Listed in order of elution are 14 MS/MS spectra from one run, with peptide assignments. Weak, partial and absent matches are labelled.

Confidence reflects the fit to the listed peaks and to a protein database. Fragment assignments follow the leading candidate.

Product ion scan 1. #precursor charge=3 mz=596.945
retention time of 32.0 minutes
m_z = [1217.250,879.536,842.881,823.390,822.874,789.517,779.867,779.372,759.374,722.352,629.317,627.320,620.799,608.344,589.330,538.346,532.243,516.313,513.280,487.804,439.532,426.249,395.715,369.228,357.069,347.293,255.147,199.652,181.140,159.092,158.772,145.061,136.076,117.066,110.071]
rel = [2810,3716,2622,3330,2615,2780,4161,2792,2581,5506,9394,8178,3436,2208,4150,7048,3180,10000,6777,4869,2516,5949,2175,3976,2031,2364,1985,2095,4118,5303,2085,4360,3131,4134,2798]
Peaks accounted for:
ion	m/z
a2	117.066
b2	145.061
W immonium	159.092
y2-NH3	255.147
y3	369.228
y4	426.249
y5	513.280
y12-NH3^2	620.799
y6	627.320
y12^2	629.317
y13^2	722.352
y14^2	779.372
y14^2 M+1	779.867
y15^2	822.874
y16-NH3^2	842.881
Best candidate: SGSNWGR(me2)GSNMNSGPPR
Estimated probability: 0.80
Could also be: something else (confidence 0.20)
Neutral mass: 1787.813 Da

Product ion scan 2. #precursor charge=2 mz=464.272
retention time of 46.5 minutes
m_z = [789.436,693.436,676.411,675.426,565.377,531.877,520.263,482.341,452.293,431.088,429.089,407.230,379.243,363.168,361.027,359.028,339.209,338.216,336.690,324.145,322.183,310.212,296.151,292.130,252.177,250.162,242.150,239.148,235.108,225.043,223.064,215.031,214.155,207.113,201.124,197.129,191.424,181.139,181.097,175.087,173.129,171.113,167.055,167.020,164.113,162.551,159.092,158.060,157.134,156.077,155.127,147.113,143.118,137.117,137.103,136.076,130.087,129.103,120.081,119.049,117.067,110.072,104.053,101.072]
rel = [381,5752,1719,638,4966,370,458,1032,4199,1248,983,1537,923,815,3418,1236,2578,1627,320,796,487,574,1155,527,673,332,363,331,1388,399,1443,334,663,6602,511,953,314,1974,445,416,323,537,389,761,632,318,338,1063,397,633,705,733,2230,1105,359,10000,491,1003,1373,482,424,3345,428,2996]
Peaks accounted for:
ion	m/z
Q immonium	101.072
Y immonium	136.076
y1-NH3	164.113
internal-LS-CO	173.129
y1	181.139
internal-LS	201.124
a2	207.113
internal-QL-CO	214.155
b2	235.108
internal-QL	242.150
y2	252.177
internal-YQ	292.130
y3-NH3	322.183
y6-H2O^2	338.216
y3	339.209
b3	363.168
y4	452.293
y5	565.377
y6-H2O	675.426
y6-NH3	676.411
y6	693.436
Best candidate: AYQLLSAR(+6)
Estimated probability: 0.99
PTMs: a heavy SILAC label on R8; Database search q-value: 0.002; Neutral mass: 926.529 Da

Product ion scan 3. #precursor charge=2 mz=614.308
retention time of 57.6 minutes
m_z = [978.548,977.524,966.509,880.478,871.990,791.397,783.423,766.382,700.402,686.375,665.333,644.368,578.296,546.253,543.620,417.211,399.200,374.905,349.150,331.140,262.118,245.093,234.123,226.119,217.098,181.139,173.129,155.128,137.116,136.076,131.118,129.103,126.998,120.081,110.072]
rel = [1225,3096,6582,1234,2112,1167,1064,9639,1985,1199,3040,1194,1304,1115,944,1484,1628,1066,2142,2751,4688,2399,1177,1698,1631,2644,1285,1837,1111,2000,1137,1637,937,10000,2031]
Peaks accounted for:
ion	m/z
F immonium	120.081
Y immonium	136.076
y1	181.139
a2	234.123
b2-NH3	245.093
b2	262.118
b3-H2O	331.140
b3	349.150
b5-NH3	546.253
y4	578.296
y5	665.333
y6	766.382
y8	966.509
Best candidate: FNSITSAYYR(+6)
Estimated probability: 0.99
PTMs: a heavy SILAC label on R10; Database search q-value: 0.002; Neutral mass: 1226.601 Da

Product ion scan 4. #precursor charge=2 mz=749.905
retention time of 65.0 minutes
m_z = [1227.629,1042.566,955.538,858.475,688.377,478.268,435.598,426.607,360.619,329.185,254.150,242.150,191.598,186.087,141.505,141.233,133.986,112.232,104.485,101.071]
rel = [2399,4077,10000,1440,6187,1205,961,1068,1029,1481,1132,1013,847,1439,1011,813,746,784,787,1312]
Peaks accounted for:
ion	m/z
Q immonium	101.071
internal-GQ	186.087
b3-H2O	254.150
b4	329.185
y9^2	478.268
y6	688.377
y8	858.475
y9	955.538
y10	1042.566
y12	1227.629
Best candidate: ASIGQSPGLPSTTFK(+8)
Estimated probability: 0.90
PTMs: a heavy SILAC label on K15; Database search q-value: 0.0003; Neutral mass: 1497.795 Da

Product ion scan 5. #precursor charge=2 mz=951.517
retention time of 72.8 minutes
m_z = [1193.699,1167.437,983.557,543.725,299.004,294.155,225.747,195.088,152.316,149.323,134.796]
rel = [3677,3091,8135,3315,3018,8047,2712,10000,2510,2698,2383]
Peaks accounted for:
ion	m/z
b2	195.088
b3	294.155
y9	983.557
y11	1193.699
Best candidate: GHVTQDAPIPGSPLYTIK(+8)
Estimated probability: 0.60
Could also be: something else (confidence 0.40)
Neutral mass: 1901.019 Da

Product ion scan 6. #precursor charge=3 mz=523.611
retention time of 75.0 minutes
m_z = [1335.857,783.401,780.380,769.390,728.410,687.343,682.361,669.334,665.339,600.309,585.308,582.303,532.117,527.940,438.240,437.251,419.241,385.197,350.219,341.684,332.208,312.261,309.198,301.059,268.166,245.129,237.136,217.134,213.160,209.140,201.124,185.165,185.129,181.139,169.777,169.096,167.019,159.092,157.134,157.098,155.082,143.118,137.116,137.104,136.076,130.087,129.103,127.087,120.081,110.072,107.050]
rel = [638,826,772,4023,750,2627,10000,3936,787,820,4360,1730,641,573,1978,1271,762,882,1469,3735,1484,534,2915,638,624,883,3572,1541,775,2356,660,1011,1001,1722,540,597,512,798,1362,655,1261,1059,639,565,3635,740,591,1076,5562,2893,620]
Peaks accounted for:
ion	m/z
H immonium	110.072
F immonium	120.081
Y immonium	136.076
y1	181.139
internal-VI-CO	185.165
internal-IS	201.124
a2	209.140
internal-VI	213.160
internal-PF-CO	217.134
b2	237.136
internal-PF	245.129
y2	309.198
b3-H2O	332.208
y5^2	341.684
b3	350.219
y6^2	385.197
b4-H2O	419.241
b4	437.251
y3	438.240
b5-H2O	582.303
y4	585.308
b5	600.309
y5-NH3	665.339
b6-H2O	669.334
y5	682.361
b6	687.343
y6	769.390
Best candidate: HVISYSLSPFEQR(+6)
Estimated probability: 0.99
PTMs: a heavy SILAC label on R13; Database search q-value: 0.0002; Neutral mass: 1567.811 Da

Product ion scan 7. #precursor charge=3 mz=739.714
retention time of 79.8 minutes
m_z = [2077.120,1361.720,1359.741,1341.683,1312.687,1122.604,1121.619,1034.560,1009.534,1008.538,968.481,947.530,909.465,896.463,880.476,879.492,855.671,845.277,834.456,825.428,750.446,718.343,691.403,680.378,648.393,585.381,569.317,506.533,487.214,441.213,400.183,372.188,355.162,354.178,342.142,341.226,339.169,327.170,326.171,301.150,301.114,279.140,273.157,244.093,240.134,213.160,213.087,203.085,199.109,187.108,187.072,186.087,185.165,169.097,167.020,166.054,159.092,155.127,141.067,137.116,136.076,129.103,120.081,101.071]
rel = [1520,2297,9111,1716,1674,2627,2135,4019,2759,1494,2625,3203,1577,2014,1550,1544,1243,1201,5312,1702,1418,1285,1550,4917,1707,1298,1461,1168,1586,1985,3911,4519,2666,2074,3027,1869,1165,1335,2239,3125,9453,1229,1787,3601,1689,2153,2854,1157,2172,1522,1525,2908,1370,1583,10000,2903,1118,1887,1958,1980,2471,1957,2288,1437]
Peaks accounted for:
ion	m/z
y1-H2O	137.116
y1	155.127
b3	186.087
internal-GAD	244.093
b4	301.114
internal-VSGG	301.150
internal-PDI	326.171
y3	341.226
a5	372.188
b5	400.183
b6	487.214
y6	648.393
y13^2	680.378
y8	834.456
y19^2	909.465
y9	947.530
y10	1034.560
y13	1359.741
Best candidate: GGADVSGGVSAPDISLGEGHLSVK(+8)
Estimated probability: 0.90
PTMs: a heavy SILAC label on K24; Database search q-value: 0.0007; Neutral mass: 2216.120 Da

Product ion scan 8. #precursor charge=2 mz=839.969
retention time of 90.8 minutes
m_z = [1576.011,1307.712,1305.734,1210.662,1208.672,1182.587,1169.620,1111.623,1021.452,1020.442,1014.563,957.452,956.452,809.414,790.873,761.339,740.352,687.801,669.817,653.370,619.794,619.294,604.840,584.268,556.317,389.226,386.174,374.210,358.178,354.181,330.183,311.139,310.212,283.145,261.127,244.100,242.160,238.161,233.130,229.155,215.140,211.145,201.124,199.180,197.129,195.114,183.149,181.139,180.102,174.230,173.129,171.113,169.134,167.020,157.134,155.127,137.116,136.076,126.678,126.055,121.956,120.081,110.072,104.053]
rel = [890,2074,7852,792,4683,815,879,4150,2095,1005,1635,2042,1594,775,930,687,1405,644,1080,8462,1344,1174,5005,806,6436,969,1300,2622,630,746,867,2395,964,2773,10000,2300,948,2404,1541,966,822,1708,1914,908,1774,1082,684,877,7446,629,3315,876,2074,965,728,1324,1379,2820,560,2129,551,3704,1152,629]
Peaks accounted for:
ion	m/z
M immonium	104.053
F immonium	120.081
y1-H2O	137.116
y1	155.127
internal-LP-CO	183.149
internal-PP	195.114
b2-CH4SO	197.129
internal-LP	211.145
internal-LT	215.140
a2	233.130
y2	242.160
b2	261.127
b3-CH4SO	310.212
internal-M(ox)LP	358.178
b3	374.210
y3	389.226
y11^2	556.317
y12^2	604.840
y13^2	653.370
y10	1014.563
y11	1111.623
y12	1208.672
y13	1305.734
Best candidate: LM(ox)LPPPPLTASGVFSK(+8)
Estimated probability: 0.99
PTMs: oxidation on M2 and a heavy SILAC label on K16; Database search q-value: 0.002; Neutral mass: 1677.923 Da

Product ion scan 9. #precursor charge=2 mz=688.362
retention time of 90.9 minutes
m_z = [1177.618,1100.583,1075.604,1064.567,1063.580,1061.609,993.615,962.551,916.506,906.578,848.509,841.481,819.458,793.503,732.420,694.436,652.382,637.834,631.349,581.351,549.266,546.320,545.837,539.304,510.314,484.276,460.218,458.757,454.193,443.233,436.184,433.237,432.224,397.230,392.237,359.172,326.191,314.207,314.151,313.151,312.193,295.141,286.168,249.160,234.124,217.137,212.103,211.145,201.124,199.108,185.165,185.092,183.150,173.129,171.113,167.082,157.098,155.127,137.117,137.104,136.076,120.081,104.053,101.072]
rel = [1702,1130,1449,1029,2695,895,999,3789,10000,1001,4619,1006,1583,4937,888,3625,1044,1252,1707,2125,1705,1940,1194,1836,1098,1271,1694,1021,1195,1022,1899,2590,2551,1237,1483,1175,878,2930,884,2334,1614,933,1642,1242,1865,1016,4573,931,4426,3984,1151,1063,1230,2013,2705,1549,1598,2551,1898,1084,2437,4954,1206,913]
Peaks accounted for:
ion	m/z
M immonium	104.053
F immonium	120.081
y1-H2O	137.117
y1	155.127
a2	171.113
b2	199.108
y2	286.168
b3-H2O	295.141
b3	313.151
internal-PNF	359.172
a4	432.224
y3	433.237
y8^2	458.757
b4	460.218
internal-PSSVL	484.276
y4	546.320
internal-PSSVLF	631.349
y11^2	637.834
y6	732.420
y7	819.458
y8	916.506
y9	1063.580
y10	1177.618
Best candidate: TPNFPSSVLFMK(+8)
Estimated probability: 0.99
PTMs: a heavy SILAC label on K12; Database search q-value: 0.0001; Neutral mass: 1374.709 Da

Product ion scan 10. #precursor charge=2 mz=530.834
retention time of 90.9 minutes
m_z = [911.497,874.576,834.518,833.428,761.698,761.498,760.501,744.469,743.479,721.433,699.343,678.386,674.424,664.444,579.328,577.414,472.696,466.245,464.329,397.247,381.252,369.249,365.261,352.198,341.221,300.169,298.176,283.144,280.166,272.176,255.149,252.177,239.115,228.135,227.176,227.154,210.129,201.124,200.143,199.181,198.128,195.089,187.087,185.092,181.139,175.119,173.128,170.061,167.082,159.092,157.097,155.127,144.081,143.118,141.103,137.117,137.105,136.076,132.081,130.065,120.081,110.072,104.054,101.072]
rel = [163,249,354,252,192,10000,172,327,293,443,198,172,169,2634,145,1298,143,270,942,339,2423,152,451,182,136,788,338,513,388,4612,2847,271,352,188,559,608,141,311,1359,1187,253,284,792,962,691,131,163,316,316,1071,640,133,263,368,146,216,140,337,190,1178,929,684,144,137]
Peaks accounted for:
ion	m/z
internal-PS-CO	157.097
W immonium	159.092
internal-PS-H2O	167.082
internal-SL-CO	173.128
y1	181.139
internal-PS	185.092
internal-SL	201.124
y2	252.177
a2	272.176
internal-LPS-H2O	280.166
internal-LPS	298.176
b2	300.169
y3	365.261
y7^2	381.252
internal-PSLV	397.247
y4	464.329
b4-H2O	466.245
y5	577.414
b5-H2O	579.328
y6	664.444
y7-H2O	743.479
y7-NH3	744.469
y7	761.498
y8	874.576
Best candidate: WLPSLVLAR(+6)
Estimated probability: 0.99
PTMs: a heavy SILAC label on R9; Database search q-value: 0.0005; Neutral mass: 1059.653 Da

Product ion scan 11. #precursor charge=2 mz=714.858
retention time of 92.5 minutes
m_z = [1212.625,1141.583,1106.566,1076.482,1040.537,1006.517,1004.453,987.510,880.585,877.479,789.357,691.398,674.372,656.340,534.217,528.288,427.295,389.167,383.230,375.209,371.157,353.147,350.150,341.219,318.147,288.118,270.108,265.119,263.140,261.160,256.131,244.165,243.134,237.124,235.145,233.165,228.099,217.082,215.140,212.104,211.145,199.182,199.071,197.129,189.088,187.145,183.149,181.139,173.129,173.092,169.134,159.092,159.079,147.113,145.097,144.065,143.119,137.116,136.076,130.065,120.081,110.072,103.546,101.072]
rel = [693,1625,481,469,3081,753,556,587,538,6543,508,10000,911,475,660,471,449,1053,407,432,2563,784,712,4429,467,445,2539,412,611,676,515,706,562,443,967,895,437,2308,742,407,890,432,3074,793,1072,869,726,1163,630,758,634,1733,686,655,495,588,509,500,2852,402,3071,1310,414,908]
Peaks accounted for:
ion	m/z
Y immonium	136.076
internal-TA-CO	145.097
W immonium	159.092
internal-TA	173.092
y1	181.139
internal-PL-CO	183.149
a2	189.088
b2-H2O	199.071
internal-PL	211.145
b2	217.082
internal-TY-CO	237.124
internal-TY	265.119
b3-H2O	270.108
b3	288.118
internal-YW	350.150
b4-H2O	371.157
b4	389.167
b5-H2O	534.217
y5-NH3	674.372
y5	691.398
y6	877.479
y7	1040.537
y8	1141.583
y9	1212.625
Best candidate: DTATYWPLNWR(+6)
Estimated probability: 0.90
PTMs: a heavy SILAC label on R11; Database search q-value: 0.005; Neutral mass: 1427.701 Da

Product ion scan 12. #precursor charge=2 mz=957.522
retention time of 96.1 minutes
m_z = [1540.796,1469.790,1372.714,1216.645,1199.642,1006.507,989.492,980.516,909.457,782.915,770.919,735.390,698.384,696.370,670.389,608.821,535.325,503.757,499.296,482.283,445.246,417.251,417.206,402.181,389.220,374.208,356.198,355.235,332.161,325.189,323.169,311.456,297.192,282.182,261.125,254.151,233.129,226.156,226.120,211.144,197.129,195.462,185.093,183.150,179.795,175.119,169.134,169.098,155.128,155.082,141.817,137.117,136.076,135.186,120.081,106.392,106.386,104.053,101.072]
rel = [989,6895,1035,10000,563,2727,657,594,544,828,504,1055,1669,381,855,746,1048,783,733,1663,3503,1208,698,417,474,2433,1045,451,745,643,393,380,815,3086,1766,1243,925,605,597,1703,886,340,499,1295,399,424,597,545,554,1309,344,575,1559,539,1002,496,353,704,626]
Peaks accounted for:
ion	m/z
Q immonium	101.072
M immonium	104.053
Y immonium	136.076
internal-PG	155.082
internal-AP	169.098
internal-VP-CO	169.134
internal-PL-CO	183.150
internal-PS	185.093
internal-VP	197.129
internal-PL	211.144
internal-PQ	226.120
a2	233.129
internal-PGV	254.151
b2	261.125
internal-PLA	282.182
internal-APGV	325.189
b3-H2O	356.198
b3	374.208
a4	417.251
b4	445.246
y4	482.283
y9^2	503.757
internal-PLAPGV	535.325
y11^2	608.821
a7	670.389
b7	698.384
y14^2	735.390
y15^2	770.919
y8	909.457
y9-NH3	989.492
y9	1006.507
y11-NH3	1199.642
y11	1216.645
y13	1372.714
y14	1469.790
y15	1540.796
Best candidate: YPLAPGVPLPSPQDLMGR(+6)
Estimated probability: 0.90
PTMs: a heavy SILAC label on R18; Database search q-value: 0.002; Neutral mass: 1913.029 Da

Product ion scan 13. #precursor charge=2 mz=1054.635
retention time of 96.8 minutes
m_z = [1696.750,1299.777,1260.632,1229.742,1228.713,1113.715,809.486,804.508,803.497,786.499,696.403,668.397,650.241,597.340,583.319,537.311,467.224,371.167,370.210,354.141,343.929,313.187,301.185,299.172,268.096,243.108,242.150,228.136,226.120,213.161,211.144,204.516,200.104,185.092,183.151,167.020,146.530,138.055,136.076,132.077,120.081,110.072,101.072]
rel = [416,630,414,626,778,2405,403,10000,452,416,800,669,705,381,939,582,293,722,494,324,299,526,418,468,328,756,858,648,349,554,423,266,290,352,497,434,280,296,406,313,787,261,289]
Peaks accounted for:
ion	m/z
Q immonium	101.072
internal-PL-CO	183.151
internal-PL	211.144
b2	213.161
internal-PQ	226.120
internal-QL	242.150
internal-NQ	243.108
internal-QQL	370.210
internal-NQQ	371.167
b5	583.319
b6	696.403
y7-H2O	786.499
y7	804.508
b7	809.486
y10	1113.715
y12	1299.777
Best candidate: LVNQQLLADPLVPPQLTIK(+8)
Estimated probability: 0.90
PTMs: a heavy SILAC label on K19; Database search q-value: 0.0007; Neutral mass: 2107.255 Da

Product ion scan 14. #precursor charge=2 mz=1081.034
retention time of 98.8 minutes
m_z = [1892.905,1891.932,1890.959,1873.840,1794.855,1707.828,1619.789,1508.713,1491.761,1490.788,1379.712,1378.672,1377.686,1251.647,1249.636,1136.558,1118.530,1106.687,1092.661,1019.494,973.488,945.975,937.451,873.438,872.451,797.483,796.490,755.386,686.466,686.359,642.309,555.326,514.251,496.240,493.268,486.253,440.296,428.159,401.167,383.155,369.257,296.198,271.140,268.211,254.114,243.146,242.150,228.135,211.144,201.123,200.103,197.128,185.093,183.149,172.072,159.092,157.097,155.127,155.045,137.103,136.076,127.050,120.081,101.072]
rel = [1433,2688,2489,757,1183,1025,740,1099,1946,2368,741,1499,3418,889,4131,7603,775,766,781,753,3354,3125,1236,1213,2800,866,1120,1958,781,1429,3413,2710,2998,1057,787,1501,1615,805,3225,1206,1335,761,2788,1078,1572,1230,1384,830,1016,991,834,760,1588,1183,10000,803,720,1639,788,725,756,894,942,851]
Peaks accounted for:
ion	m/z
Q immonium	101.072
Y immonium	136.076
b2-NH3	155.045
y1	155.127
internal-PS-CO	157.097
W immonium	159.092
b2	172.072
internal-PS	185.093
internal-VP	197.128
internal-LQ	242.150
a3	243.146
b3-NH3	254.114
y2	268.211
b3	271.140
y3	369.257
internal-PSSE	401.167
y4	440.296
internal-PSSEL	514.251
y5	555.326
internal-PSSELQ	642.309
y6	686.359
y7	872.451
y16-NH3^2	937.451
y16^2	945.975
y8	973.488
y9-H2O	1118.530
y9	1136.558
y10	1249.636
y11	1377.686
y12	1490.788
y16	1890.959
Best candidate: GNVPSSELQIYTWMDATLK(+8)
Estimated probability: 0.90
PTMs: a heavy SILAC label on K19; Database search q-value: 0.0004; Neutral mass: 2160.053 Da

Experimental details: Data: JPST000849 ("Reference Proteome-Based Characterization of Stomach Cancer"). Sample origin: Homo sapiens. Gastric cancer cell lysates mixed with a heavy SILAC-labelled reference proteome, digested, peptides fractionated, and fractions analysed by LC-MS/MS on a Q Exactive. Recorded for this sample: strain: SNU-1; material: cells; health: stomach cancer; fraction: fraction 7. Peptides were produced with trypsin as the protease. The instrument was Q Exactive, and the fragmentation method was HCD.